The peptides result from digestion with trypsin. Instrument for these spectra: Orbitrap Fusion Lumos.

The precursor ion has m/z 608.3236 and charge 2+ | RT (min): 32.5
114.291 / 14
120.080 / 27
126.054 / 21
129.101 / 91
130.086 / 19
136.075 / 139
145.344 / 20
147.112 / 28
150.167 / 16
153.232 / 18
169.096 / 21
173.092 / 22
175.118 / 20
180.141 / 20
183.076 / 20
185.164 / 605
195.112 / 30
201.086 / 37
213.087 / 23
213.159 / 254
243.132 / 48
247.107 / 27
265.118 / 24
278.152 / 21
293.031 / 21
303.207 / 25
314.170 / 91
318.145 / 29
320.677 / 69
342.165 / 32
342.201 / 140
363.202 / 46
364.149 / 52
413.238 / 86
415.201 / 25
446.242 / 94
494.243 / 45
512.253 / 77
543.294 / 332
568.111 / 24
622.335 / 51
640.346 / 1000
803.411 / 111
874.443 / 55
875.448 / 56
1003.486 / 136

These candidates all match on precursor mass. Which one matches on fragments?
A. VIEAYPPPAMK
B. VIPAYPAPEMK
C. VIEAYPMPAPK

Candidate A: VIEAYPPPAMK.

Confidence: 0.99
Ions assigned:
* 129.101 = y1-H2O
* 130.086 = y1-NH3
* 136.075 = Imm-Y
* 147.112 = y1
* 169.096 = internal PA
* 173.092 = internal EA-CO
* 183.076 = internal EA-H2O
* 185.164 = a2
* 195.112 = internal PP
* 201.086 = internal EA
* 213.159 = b2
* 243.132 = internal IE
* 278.152 = y2
* 314.170 = internal IEA
* 320.677 = y6^2
* 342.201 = b3
* 363.202 = internal PPPA
* 364.149 = internal EAY
* 413.238 = b4
* 446.242 = y4
* 494.243 = internal PPPAM
* 543.294 = y5
* 640.346 = y6
* 803.411 = y7
* 874.443 = y8
* 875.448 = y8 13C
* 1003.486 = y9